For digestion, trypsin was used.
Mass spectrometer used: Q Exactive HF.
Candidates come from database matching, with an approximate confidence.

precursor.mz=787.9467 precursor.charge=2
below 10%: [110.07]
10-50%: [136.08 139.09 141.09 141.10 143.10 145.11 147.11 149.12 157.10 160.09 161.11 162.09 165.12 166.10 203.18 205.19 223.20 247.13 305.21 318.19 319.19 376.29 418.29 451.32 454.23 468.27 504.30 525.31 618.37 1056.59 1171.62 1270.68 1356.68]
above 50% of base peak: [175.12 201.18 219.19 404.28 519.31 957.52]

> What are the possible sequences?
{"[+304.2054]-VDVPLQDVMVR": 0.99}

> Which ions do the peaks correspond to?
y_1 at 175.12; whole tag at 305.21; b_1 at 404.28; PLQD internal at 454.23; y_4 at 504.30; b_2 at 519.31; b_3 at 618.37; y_8 at 957.52; y_9 at 1056.59; y_10 at 1171.62